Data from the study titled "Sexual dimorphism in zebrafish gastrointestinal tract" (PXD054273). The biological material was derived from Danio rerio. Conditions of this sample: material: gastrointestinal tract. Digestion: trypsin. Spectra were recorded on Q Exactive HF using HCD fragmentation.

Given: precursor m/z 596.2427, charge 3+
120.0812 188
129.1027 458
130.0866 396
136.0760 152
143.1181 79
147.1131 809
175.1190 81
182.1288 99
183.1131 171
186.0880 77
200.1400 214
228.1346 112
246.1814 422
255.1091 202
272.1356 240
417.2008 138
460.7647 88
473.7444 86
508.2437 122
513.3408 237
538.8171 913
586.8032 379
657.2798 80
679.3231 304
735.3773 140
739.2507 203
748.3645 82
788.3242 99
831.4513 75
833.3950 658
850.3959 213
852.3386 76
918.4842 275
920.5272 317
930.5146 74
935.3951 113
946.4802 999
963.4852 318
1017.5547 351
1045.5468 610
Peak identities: 175.12: y1 +R, 739.25: y5, 852.34: y6 +I, 657.28: b5, 788.32: b6 +M, 935.40: b7 +F, 272.14: y2-H2O, 120.08: Imm-F
Top candidate: NRPC(cam)EMFIC(cam)EC(cam)DR
ID confidence: fairly confident, 90%
Elemental formula: C70H111N23O24S4
Calculated monoisotopic mass: 1785.7055 Da
Mass error: +0.4 ppm
Backbone bonds with an ion: 5 of 12
Precursor neutral mass: 1785.706 Da
Order not shown by the fragments: N1-E5, C9-D12
Apparently also in the isolation window: DRPFYPGLVK, 2+, precursor 596.33. Ions: 147.11: y1, 246.18: y2, 513.34: y5, 679.32: b5, 833.40: b7, 920.53: y8, 946.48: b8, 1045.55: b9